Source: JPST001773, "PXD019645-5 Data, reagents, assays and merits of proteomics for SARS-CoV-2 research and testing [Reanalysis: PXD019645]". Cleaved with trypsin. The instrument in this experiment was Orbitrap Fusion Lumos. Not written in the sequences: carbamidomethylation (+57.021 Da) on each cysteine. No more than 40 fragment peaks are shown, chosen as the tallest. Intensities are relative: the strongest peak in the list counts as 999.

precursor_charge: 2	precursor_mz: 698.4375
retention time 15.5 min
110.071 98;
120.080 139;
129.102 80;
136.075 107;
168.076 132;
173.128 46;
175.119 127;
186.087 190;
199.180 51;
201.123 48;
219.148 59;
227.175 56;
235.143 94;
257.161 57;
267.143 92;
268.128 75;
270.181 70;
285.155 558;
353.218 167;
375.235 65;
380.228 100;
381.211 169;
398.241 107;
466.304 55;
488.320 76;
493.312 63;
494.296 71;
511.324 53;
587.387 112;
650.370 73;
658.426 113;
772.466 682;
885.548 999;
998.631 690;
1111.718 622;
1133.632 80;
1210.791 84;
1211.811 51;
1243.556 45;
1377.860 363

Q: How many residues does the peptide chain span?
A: Its length is 13 residues.

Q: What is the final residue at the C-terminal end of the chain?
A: Residue: arginine (R).

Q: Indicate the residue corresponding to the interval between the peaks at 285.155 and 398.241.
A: Measured gap 113.086 versus residue mass 113.084: a match to leucine or isoleucine (L/I).

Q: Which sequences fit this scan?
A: QGVLLLNAVLTVR, very high, 99%

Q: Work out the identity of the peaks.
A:
b2-18 168.08
internal-TV-28 173.13
y1 175.12
b2 186.09
internal-LL-28 199.18
internal-TV 201.12
internal-LL 227.18
a3 257.16
b3-18 267.14
b3-17 268.13
internal-GVL 270.18
b3 285.16
y3 375.24
b4-18 380.23
b4-17 381.21
b4 398.24
y4 488.32
b5-18 493.31
b5-17 494.30
b5 511.32
y5 587.39
y6 658.43
y7 772.47
y8 885.55
y9 998.63
y10 1111.72
y11 1210.79

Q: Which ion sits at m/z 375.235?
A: At m/z 375.235: y3, corresponding to the last 3 residues (TVR), charge 1+.

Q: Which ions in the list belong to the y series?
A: y1, y3, y4, y5, y6, y7, y8, y9, y10 and y11.